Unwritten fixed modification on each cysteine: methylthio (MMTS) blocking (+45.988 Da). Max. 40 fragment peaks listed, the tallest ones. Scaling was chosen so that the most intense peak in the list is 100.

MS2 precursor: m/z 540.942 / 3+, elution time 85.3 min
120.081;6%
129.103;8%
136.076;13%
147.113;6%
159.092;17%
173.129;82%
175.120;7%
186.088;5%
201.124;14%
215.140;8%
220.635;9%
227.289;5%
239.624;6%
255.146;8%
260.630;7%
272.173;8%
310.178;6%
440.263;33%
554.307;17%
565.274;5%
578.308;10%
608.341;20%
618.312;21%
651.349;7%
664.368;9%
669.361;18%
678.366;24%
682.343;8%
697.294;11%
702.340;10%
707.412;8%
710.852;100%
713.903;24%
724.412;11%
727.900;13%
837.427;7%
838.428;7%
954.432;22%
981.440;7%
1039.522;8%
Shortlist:
1. SIGSFRLDGIPPAPR + a calcium ion in place of two protons (+37.947 Da) (site open), probability 20%
2. SLGSFRLDGIPPAPR + a calcium ion in place of two protons (+37.947 Da) (site open), probability 20%
3. none of these, probability 60%
The I/L forms fit the peaks equally well.
Measured neutral mass: 1619.804 Da
Peak identities under the best match: y13²⁺ 710.85; a2 173.13; y4 440.26; b2 201.12; y13-NH3²⁺ 702.34; y4²⁺ 220.64; y12²⁺ 682.34; y2-NH3 255.15; y2 272.17; y1 175.12; immonium F 120.08

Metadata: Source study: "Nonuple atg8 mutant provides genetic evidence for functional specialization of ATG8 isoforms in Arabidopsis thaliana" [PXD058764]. Species: Arabidopsis thaliana. Sample details: strain: Col-0; material: seedlings, 7-day-old; extract: streptavidin pull-down of biotinylated proteins, on-bead trypsin digest. Proteins were subjected to digestion with trypsin. How were the spectra acquired? On Orbitrap Exploris 480, using HCD.